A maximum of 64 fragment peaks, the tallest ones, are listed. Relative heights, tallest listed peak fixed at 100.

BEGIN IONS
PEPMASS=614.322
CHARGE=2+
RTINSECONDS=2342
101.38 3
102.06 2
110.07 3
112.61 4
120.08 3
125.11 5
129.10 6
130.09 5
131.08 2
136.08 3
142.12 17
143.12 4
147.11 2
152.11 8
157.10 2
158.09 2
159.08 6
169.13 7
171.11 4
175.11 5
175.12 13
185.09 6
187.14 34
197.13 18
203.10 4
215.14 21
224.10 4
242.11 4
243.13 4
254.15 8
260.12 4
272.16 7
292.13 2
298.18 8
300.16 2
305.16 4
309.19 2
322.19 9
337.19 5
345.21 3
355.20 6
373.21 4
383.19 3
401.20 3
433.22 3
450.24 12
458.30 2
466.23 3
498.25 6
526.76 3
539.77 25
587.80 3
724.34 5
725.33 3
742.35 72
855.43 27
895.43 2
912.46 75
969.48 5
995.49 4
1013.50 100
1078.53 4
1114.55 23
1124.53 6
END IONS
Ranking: {"LTTGLEYQFR": "confident, 99%"}
Mods: none | Theoretical neutral mass: 1226.6295 Da | Explained intensity: 80% | Cleavages seen: 8 of 9 | Source protein: Titin (TTN, Q8WZ42) | Organism: Homo sapiens | Precursor neutral mass: 1226.629 Da | Order taken from the database: E6-Y7
Peaks accounted for: 102.06 -> imm. E, 120.08 -> imm. F, 131.08 -> int(TG-CO), 136.08 -> imm. Y, 143.12 -> int(GL-CO), 158.09 -> y1-NH3, 159.08 -> int(TG), 171.11 -> int(GL), 175.11 -> int(TT-CO), 175.12 -> y1, 185.09 -> int(TT-H2O), 187.14 -> a2, 197.13 -> b2-H2O, 203.10 -> int(TT), 215.14 -> b2, 242.11 -> int(TTG-H2O), 243.13 -> int(LE), 254.15 -> int(TGL-H2O), 260.12 -> int(TTG), 272.16 -> int(TGL), 292.13 -> int(YQ), 298.18 -> b3-H2O, 300.16 -> int(GLE), 305.16 -> y2-NH3, 322.19 -> y2, 345.21 -> a4, 355.20 -> b4-H2O, 373.21 -> b4, 401.20 -> int(TGLE), 433.22 -> y3-NH3, 450.24 -> y3, 498.25 -> y8-H2O^2, 724.34 -> y5-H2O, 742.35 -> y5, 855.43 -> y6, 895.43 -> y7-NH3, 912.46 -> y7, 995.49 -> y8-H2O, 1013.50 -> y8, 1114.55 -> y9

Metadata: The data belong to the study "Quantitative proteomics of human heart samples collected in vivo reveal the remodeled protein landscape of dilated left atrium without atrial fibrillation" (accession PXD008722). Organism(s): Homo sapiens. Sample conditions: material: right atrium biopsy; clinical group: mitral valve regurgitation; fraction: 10. The protease here was trypsin. Run on Q Exactive, fragmented with HCD.